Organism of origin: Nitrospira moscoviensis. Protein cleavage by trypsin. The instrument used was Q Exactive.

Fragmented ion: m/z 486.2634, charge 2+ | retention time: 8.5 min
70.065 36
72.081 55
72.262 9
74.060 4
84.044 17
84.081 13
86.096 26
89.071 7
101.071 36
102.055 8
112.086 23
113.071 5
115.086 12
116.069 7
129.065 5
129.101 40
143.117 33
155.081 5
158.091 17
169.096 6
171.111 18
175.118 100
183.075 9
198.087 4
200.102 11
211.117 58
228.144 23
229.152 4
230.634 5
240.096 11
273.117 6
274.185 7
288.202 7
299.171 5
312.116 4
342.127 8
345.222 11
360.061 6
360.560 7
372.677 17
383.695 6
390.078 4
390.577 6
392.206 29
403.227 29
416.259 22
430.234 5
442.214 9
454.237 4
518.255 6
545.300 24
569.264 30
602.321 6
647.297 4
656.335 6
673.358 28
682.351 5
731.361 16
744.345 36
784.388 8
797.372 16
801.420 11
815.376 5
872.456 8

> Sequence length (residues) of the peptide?
9 residues in total.

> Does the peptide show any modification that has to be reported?
Negative.

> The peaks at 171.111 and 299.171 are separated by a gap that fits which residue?
The match is glutamine (Q): gap 128.060, residue mass 128.059.

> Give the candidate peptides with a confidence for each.
VAQQEAAVR
Confidence: 99%

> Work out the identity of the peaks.
175.118 y1, 72.081 immonium V, 101.071 immonium Q, 143.117 a2, 392.206 y7-H2O++, 673.358 y6, 545.300 y5, 112.086 immonium R-NH3, 416.259 y4, 171.111 b2, 84.044 immonium E-H2O, 158.091 y1-NH3, 345.222 y3, 801.420 y7, 872.456 y8, 784.388 y7-NH3, 102.055 immonium E, 274.185 y2, 656.335 y6-NH3, 299.171 b3
Probably co-isolated: ARPEDIDR, charge 2, m/z 486.25; its peaks: 228.144 b2, 403.227 y3, 454.237 b4, 518.255 y4, 569.264 b5, 647.297 y5, 682.351 b6, 744.345 y6, 797.372 b7